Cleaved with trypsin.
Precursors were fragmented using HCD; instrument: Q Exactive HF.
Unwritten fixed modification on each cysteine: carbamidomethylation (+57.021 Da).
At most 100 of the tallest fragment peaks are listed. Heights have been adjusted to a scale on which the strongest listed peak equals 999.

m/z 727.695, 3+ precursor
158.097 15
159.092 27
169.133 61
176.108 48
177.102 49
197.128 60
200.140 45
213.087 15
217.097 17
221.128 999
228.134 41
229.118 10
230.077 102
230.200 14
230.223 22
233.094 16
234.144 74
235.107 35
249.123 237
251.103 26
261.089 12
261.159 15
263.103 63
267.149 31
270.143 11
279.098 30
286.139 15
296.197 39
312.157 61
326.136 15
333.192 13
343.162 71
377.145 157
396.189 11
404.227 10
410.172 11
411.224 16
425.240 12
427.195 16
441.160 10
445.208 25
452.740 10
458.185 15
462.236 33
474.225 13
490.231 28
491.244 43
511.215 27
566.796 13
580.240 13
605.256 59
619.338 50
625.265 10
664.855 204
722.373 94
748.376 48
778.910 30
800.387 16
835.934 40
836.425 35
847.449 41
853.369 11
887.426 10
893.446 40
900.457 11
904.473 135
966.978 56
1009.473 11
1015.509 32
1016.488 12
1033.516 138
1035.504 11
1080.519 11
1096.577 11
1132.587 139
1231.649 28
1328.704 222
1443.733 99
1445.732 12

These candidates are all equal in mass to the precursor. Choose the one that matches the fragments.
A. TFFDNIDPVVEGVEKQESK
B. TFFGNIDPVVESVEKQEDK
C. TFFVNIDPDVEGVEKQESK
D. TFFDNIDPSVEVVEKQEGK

A
b and y ions matched: 24 for A, 4 for B, 14 for C and 14 for D.

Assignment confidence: very strong
Explained peaks: 169.133 = int. PV-CO, 197.128 = int. PV, 200.140 = int. NI-CO, 213.087 = int. DP, 221.128 = a2, 228.134 = int. NI, 229.118 = int. ID, 230.077 = int. DN, 234.144 = y2, 235.107 = int. FD-CO, 249.123 = b2, 263.103 = int. FD, 286.139 = int. VEG, 296.197 = int. PVV, 312.157 = int. DPV, 343.162 = int. DNI, 377.145 = int. FDN, 396.189 = b3, 410.172 = int. FFD, 411.224 = int. DPVV, 425.240 = int. IDPV, 452.740 = y8++, 458.185 = int. DNID, 474.225 = y4-NH3, 490.231 = int. FDNI, 491.244 = y4, 511.215 = b4, 566.796 = y10++, 619.338 = y5, 625.265 = b5, 664.855 = y12++, 722.373 = y13++, 748.376 = y6, 778.910 = y14++, 835.934 = y15++, 847.449 = y7, 853.369 = b7, 893.446 = y16++, 904.473 = y8, 966.978 = y17++, 1009.473 = b18-NH3++, 1015.509 = y9-H2O, 1016.488 = y9-NH3, 1033.516 = y9, 1132.587 = y10, 1231.649 = y11, 1328.704 = y12, 1443.733 = y13